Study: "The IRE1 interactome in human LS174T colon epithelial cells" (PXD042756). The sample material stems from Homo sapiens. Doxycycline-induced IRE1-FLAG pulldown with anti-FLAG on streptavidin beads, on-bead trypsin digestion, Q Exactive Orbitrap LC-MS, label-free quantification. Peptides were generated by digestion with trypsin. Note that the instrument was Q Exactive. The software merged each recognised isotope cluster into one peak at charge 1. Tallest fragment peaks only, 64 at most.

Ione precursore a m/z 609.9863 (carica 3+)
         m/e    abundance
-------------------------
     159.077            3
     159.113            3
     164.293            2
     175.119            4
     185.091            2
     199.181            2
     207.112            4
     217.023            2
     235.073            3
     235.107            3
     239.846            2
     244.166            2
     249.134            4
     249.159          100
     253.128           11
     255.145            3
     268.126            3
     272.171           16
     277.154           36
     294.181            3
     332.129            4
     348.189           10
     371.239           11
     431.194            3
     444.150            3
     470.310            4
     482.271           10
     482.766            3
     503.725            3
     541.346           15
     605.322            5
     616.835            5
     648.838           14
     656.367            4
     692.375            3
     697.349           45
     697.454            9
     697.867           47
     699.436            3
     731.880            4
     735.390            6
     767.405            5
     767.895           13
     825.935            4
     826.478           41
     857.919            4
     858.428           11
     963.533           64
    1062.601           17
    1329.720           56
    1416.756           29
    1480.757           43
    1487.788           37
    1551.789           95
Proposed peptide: LYASPSM(ox)VHEGVAVVPR (prob. 99%)
Precursor error: +1.2 ppm
Intensity explained: 76%
Cleavages seen: 12 of 16
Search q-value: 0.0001
Source protein: Serine/threonine-protein kinase/endoribonuclease IRE1 (ERN1, O75460)
Species: Homo sapiens
Precursor neutral mass: 1826.937 Da
Specificity: one end was not made by the enzyme
Peaks accounted for: 159.077 (int. AS) | 175.119 (y1) | 185.091 (int. SP) | 207.112 (int. YA-CO) | 235.073 (int. SM(ox)) | 235.107 (int. YA) | 249.159 (a2) | 255.145 (y2-NH3) | 272.171 (y2) | 277.154 (b2) | 332.129 (int. PSM(ox)) | 348.189 (b3) | 371.239 (y3) | 431.194 (int. PSM(ox)V) | 470.310 (y4) | 482.271 (y9++) | 541.346 (y5) | 605.322 (y11++) | 616.835 (y12-CH4SO++) | 648.838 (y12++) | 731.880 (y14-H2O++) | 826.478 (y8) | 963.533 (y9) | 1062.601 (y10) | 1329.720 (y13-CH4SO) | 1416.756 (y14-CH4SO) | 1480.757 (y14) | 1487.788 (y15-CH4SO) | 1551.789 (y15)